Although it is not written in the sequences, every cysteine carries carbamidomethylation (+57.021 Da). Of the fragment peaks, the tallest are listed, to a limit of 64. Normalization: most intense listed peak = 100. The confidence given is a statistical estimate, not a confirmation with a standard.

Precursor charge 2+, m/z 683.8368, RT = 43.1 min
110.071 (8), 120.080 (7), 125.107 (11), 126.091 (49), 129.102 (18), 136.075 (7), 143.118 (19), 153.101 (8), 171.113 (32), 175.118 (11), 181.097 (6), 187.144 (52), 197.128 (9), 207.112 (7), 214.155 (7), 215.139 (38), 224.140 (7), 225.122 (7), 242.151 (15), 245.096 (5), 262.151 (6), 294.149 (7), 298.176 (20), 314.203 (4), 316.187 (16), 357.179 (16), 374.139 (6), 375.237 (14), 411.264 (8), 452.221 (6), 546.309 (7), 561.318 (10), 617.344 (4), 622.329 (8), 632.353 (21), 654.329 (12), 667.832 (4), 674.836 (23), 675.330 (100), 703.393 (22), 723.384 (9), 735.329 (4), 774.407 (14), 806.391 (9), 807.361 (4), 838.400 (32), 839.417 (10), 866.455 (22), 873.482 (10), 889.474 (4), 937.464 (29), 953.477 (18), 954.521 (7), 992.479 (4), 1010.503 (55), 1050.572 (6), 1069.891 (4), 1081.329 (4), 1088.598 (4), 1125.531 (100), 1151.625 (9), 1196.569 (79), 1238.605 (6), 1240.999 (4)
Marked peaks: 175.118 -> y1 +R; 262.151 -> y2 +S; 375.237 -> y3 +L; 561.318 -> y4 +W; 632.353 -> y5 +A; 703.393 -> y6 +A; 866.455 -> y7 +Y; 953.477 -> y8 +S; 1010.503 -> y9 +G; 1125.531 -> y10 +D; 1196.569 -> y11 +A; 171.113 -> b1 +(+42.01)-K; 242.151 -> b2 +A; 357.179 -> b3 +D; 735.329 -> b7; 992.479 -> y9-H2O; 224.140 -> b2-H2O; 225.122 -> b2-NH3; 143.118 -> a1; 214.155 -> a2; 674.836 -> prec-H2O++; 675.330 -> prec-NH3++; 136.075 -> Imm-Y
Top hit: (+42.01)-KADGSYAAWLSR [90%]
Mass error: -6.3 ppm
Intensity explained: 55%
Backbone bonds with an ion: 11 of 11
Observed mass: 1365.659 Da
Stretches of unproven order: none

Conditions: Origin (species): Homo sapiens. Digestion enzyme: trypsin. The experiment used HCD for fragmentation.